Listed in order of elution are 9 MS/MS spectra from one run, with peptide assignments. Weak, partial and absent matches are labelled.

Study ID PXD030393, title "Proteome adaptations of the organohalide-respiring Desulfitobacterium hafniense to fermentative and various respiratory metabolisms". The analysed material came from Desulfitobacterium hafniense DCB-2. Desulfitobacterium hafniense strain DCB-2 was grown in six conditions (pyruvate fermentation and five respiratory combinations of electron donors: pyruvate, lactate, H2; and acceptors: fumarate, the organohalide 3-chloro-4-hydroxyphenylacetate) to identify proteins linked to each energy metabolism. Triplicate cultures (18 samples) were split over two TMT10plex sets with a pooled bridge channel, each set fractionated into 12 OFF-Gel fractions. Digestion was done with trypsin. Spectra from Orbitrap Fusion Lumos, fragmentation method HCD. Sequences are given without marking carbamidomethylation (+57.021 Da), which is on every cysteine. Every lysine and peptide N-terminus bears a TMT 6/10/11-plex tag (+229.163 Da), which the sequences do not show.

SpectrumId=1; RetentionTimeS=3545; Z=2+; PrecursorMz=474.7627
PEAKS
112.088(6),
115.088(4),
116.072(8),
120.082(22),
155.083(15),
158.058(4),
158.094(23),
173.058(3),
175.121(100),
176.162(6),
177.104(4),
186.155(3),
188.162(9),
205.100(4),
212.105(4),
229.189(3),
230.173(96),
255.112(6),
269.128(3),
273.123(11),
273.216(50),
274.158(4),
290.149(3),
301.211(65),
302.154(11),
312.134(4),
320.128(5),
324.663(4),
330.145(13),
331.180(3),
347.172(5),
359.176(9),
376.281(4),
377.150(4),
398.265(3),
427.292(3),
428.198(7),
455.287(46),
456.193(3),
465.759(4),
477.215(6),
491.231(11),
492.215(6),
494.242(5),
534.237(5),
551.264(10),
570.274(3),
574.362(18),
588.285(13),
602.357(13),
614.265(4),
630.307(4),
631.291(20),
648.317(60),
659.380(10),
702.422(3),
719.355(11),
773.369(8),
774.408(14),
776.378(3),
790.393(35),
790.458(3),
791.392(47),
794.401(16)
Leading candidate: APGFGDR
Assignment confidence: 99%
Peaks accounted for:
imm(R-NH3)	112.09
imm(F)	120.08
int. PG	155.08
y1-NH3	158.09
int. GD	173.06
y1	175.12
int. GF-CO	177.10
int. GF	205.10
whole tag	230.17
y2-NH3	273.12
a1	273.22
y2	290.15
b1	301.21
int. PGF	302.15
int. FGD	320.13
y6++	324.66
y3-NH3	330.15
y3	347.17
int. PGFG	359.18
int. GFGD	377.15
b2	398.27
a3	427.29
b3	455.29
precursor-H2O++	465.76
y4-NH3	477.22
y4	494.24
y5-NH3	534.24
y5	551.26
a4	574.36
b4	602.36
y6-H2O	630.31
y6-NH3	631.29
y6	648.32
b5	659.38
b6	774.41

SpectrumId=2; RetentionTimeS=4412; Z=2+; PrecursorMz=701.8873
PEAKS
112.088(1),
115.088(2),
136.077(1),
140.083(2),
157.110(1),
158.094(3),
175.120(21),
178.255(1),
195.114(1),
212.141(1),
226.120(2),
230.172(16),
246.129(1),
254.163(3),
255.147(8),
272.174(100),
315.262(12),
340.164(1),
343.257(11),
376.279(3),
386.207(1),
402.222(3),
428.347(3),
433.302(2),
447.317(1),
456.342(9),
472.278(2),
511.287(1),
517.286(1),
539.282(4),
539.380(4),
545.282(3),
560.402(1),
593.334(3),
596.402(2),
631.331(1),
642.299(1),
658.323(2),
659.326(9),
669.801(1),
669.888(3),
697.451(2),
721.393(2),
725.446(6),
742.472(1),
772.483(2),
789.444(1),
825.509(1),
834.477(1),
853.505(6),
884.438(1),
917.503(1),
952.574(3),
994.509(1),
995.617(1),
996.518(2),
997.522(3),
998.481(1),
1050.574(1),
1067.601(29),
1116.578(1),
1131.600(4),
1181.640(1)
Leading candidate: ILM[+15.9949]GEQVDPR
Assignment confidence: 99%
Peaks accounted for:
imm(R-NH3)	112.09
y1-H2O	157.11
y1-NH3	158.09
y1	175.12
whole tag	230.17
y2-H2O	254.16
y2-NH3	255.15
y2	272.17
a1	315.26
b1	343.26
a2	428.35
b2	456.34
b3-CH4SO	539.38
b4-CH4SO	596.40
precursor-CH4SO++	669.89
b5-CH4SO	725.45
b5	789.44
b6-CH4SO	853.51
b6	917.50
b7-CH4SO	952.57
y9-CH4SO	996.52
b8-CH4SO	1067.60
b8	1131.60
Apparently also in the isolation window: DAENPQNLCLQCGK (3+, m/z 702.36): y1 376.28, y2 433.30, b3 545.28, y3 593.33, b4 659.33, y4 721.39, y5 834.48, b6 884.44, y6 994.51, b7 998.48

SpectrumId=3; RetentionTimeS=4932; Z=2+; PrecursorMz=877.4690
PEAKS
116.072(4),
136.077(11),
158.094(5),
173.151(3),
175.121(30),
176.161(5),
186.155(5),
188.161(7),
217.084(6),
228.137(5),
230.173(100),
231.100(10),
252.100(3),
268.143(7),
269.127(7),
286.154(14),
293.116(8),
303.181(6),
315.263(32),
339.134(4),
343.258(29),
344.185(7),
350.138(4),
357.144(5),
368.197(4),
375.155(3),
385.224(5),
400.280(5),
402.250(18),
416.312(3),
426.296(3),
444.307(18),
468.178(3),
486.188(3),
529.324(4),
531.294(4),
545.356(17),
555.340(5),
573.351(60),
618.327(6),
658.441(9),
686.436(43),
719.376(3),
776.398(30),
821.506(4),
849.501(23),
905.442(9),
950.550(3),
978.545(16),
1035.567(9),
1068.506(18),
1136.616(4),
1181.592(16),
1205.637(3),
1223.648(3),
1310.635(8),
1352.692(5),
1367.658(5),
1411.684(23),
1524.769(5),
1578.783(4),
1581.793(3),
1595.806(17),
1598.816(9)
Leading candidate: ITEIYEGTSEVQR
Assignment confidence: 99%
Peaks accounted for:
imm(Y)	136.08
y1-NH3	158.09
y1	175.12
int. SE	217.08
int. VQ	228.14
whole tag	230.17
int. TE	231.10
y2-NH3	286.15
int. YE	293.12
y2	303.18
a1	315.26
b1	343.26
int. TEI	344.19
int. YEG	350.14
int. EGTS	375.16
y3-NH3	385.22
y3	402.25
a2	416.31
b2-H2O	426.30
b2	444.31
y4	531.29
a3	545.36
b3-H2O	555.34
b3	573.35
y5	618.33
a4	658.44
b4	686.44
y6	719.38
y7	776.40
a5	821.51
b5	849.50
y8	905.44
a6	950.55
b6	978.55
b7	1035.57
y9	1068.51
b8	1136.62
y10	1181.59
b9-H2O	1205.64
b9	1223.65
y11	1310.64
b10	1352.69
y12	1411.68

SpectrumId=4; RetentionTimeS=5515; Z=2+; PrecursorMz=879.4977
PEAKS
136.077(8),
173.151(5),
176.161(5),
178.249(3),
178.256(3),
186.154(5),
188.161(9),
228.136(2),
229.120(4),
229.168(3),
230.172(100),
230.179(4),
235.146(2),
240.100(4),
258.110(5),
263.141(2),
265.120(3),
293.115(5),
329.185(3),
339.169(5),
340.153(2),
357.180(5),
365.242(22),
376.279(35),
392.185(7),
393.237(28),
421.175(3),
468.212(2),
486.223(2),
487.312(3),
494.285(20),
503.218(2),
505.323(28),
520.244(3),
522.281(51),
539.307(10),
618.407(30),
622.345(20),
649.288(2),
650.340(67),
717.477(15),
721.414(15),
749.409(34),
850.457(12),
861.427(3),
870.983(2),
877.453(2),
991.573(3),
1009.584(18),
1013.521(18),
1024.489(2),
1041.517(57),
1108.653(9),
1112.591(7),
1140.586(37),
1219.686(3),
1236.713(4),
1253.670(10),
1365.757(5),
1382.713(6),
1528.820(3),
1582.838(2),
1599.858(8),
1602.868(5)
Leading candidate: YEQVEYVIEK
Assignment confidence: 99%
Peaks accounted for:
imm(Y)	136.08
int. QV	228.14
int. VE	229.12
whole tag	230.17
int. YV-CO	235.15
int. EQ-H2O	240.10
int. EQ	258.11
int. YV	263.14
int. EY-CO	265.12
int. EY	293.12
int. EQV-H2O	339.17
int. EQV	357.18
a1	365.24
y1	376.28
int. VEY	392.19
b1	393.24
int. EQVE	486.22
y2-H2O	487.31
a2	494.29
y2	505.32
int. QVEY	520.24
b2	522.28
y3	618.41
a3	622.35
b3	650.34
y4	717.48
a4	721.41
b4	749.41
b5-NH3	861.43
precursor-NH3++	870.98
y6-H2O	991.57
y6	1009.58
a6	1013.52
b6-NH3	1024.49
b6	1041.52
y7	1108.65
a7	1112.59
b7	1140.59
y8-NH3	1219.69
y8	1236.71
b8	1253.67
y9	1365.76
b9	1382.71

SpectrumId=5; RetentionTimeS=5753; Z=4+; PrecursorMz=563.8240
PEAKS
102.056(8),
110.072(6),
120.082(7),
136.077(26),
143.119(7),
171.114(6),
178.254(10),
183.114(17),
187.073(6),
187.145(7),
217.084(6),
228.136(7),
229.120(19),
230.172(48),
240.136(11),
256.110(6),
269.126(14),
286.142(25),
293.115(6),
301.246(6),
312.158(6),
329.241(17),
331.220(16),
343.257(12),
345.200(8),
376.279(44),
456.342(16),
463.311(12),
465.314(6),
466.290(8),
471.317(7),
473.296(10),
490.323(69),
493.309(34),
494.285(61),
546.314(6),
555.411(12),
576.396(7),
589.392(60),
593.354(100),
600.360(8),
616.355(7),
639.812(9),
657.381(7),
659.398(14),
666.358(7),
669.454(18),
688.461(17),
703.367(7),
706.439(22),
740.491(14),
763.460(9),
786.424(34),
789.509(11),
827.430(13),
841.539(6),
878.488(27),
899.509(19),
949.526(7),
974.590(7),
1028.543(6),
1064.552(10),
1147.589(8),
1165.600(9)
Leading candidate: TYVLGDADTINATVVNK
Assignment confidence: 99%
Peaks accounted for:
imm(Y)	136.08
int. LG-CO	143.12
int. LG	171.11
int. DA	187.07
int. DT	217.08
int. IN	228.14
whole tag	230.17
int. LGD	286.14
b1	331.22
y1	376.28
a2	466.29
y2-NH3	473.30
y2	490.32
b2	494.29
y3	589.39
b3	593.35
y4	688.46
b4	706.44
b5	763.46
y5	789.51
b6	878.49
b7	949.53
y7	974.59
b8	1064.55
b9-H2O	1147.59
b9	1165.60

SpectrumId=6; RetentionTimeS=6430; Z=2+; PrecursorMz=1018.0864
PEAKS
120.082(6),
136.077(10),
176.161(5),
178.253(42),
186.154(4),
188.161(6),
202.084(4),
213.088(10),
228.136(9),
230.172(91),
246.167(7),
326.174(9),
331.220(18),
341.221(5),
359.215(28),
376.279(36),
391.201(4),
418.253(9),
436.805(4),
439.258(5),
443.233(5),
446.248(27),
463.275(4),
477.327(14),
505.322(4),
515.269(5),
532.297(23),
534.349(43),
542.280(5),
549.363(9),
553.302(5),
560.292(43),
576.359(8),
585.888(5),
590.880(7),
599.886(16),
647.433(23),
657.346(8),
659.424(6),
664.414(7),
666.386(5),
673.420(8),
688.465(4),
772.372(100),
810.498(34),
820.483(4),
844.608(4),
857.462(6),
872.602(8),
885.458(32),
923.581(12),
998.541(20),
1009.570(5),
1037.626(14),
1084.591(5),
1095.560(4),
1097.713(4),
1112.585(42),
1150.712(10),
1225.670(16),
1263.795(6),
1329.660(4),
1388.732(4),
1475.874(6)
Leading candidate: ESNPDILNIYLGTK
Assignment confidence: 99%
Peaks accounted for:
imm(Y)	136.08
int. SN	202.08
int. PD	213.09
int. LN	228.14
whole tag	230.17
int. PDI	326.17
a1	331.22
int. ILN	341.22
b1	359.22
y1	376.28
int. NIY	391.20
a2	418.25
int. PDIL	439.26
b2	446.25
y2	477.33
a3	532.30
y3	534.35
b3-H2O	542.28
int. PDILN	553.30
b3	560.29
y4	647.43
b4	657.35
int. PDILNI	666.39
b5	772.37
y5	810.50
a6	857.46
b6	885.46
y6	923.58
b7	998.54
precursor-NH3++	1009.57
y7	1037.63
a8	1084.59
b8-NH3	1095.56
b8	1112.59
y8	1150.71
b9	1225.67
y9	1263.80
b10	1388.73
y11	1475.87

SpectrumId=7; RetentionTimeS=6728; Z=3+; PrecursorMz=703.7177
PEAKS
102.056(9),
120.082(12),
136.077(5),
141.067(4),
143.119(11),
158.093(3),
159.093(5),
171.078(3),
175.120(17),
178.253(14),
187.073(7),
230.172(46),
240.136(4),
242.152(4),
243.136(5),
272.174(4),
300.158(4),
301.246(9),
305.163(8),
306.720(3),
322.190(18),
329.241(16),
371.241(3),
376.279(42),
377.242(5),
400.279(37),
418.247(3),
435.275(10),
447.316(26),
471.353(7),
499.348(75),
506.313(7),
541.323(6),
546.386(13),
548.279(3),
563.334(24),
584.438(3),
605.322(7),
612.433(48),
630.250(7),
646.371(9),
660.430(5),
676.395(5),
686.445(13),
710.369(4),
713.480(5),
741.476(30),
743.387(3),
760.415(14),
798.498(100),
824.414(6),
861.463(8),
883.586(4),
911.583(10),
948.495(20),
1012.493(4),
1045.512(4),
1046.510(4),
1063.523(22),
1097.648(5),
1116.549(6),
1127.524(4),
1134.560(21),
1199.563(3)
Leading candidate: VAVLEGIADSTNM[+15.9949]GAIFR
Assignment confidence: 99%
Peaks accounted for:
imm(E)	102.06
imm(F)	120.08
y1-NH3	158.09
y1	175.12
int. EG	187.07
whole tag	230.17
int. GIA	242.15
int. LE	243.14
int. LEG	300.16
a1	301.25
y2-NH3	305.16
y2	322.19
b1	329.24
b2	400.28
y3-NH3	418.25
y3	435.28
a3	471.35
b3	499.35
y4	506.31
y5	563.33
a4	584.44
b4	612.43
y6-CH4SO	646.37
y6	710.37
a5	713.48
b5	741.48
y7-CH4SO	760.42
b6	798.50
y7	824.41
y8-CH4SO	861.46
a7	883.59
b7	911.58
y9-CH4SO	948.50
y9	1012.49
y10-CH4SO	1063.52
b9	1097.65
y10	1127.52
y11-CH4SO	1134.56

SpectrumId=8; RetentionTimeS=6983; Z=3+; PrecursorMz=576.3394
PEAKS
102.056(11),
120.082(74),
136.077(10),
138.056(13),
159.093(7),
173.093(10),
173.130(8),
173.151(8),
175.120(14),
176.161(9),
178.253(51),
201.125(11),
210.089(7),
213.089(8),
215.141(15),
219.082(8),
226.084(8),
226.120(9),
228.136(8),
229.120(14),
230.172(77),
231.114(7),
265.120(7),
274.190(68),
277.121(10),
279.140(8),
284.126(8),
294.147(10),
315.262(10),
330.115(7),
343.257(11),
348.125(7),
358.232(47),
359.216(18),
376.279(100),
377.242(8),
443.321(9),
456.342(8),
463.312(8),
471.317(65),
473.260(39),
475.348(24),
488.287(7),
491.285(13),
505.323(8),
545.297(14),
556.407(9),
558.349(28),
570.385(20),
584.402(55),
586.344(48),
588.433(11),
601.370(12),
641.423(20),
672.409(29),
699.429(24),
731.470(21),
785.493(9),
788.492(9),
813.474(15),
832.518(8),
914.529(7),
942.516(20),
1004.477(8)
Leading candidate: ENILNELALVDVR
Assignment confidence: 99%
Peaks accounted for:
imm(E)	102.06
y1	175.12
whole tag	230.17
y2	274.19
b1	359.22
b2	473.26
y4	488.29
a3	558.35
b3	586.34
y5	601.37
y6	672.41
b4	699.43
y7	785.49
b5	813.47
y8	914.53
b6	942.52

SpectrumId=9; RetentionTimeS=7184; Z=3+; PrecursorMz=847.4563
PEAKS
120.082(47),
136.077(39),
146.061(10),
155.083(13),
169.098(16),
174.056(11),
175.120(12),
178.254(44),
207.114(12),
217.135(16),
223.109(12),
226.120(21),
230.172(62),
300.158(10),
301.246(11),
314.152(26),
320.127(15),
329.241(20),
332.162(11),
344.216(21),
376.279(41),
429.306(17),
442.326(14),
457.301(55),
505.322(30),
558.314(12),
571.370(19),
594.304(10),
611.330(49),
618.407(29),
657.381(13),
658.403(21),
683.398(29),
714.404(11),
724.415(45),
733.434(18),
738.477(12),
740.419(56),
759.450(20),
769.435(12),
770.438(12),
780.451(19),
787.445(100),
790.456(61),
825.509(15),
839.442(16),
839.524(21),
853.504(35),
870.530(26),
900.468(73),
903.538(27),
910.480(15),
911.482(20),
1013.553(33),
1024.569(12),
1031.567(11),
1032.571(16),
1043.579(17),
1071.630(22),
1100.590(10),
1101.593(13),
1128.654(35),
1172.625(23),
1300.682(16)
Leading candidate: EFVDGSTTLSLSFFPGSYK
Assignment confidence: 60%
Peaks accounted for:
imm(F)	120.08
imm(Y)	136.08
whole tag	230.17
y1	376.28
y4	683.40
y5	780.45
y6-NH3	910.48